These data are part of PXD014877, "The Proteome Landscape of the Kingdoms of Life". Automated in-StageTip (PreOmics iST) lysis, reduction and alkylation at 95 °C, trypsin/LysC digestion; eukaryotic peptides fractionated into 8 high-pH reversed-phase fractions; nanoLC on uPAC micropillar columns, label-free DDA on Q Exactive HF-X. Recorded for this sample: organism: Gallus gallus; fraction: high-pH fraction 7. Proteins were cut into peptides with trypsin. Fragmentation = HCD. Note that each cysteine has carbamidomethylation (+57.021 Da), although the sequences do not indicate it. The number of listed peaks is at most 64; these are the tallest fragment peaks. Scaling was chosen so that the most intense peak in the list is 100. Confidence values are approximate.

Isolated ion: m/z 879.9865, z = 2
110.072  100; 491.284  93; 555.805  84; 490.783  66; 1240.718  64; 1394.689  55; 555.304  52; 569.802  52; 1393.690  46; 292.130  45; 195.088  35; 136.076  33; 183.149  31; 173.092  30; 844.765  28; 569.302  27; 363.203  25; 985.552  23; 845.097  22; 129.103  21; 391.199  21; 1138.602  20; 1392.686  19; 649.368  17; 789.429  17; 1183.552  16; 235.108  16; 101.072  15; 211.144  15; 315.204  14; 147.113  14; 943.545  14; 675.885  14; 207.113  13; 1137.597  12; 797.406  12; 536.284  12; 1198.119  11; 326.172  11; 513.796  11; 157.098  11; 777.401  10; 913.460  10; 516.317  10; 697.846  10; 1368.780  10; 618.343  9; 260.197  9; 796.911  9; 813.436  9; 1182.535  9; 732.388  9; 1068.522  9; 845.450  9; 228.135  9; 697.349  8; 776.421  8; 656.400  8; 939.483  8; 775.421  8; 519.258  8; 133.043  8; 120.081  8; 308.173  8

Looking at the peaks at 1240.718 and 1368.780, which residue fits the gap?
Taking the difference yields 128.062, in agreement with glutamine (Q), residue mass 128.059.

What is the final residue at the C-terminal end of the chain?
K, lysine.

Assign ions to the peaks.
147.113	y1 +K
315.204	y3 +PA
656.400	y6 +LVE
943.545	y9 +STV
1240.718	y12 +PSI
1368.780	y13 +Q
235.108	b2 +SF
292.130	b3 +G
391.199	b4 +V
519.258	b5 +Q
129.103	y1-H2O
675.885	y13-H2O(2+)
207.113	a2
363.203	a4
101.072	immonium Q
120.081	immonium F

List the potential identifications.
SFGVQPSISTVLVEPAK (confidence 0.99)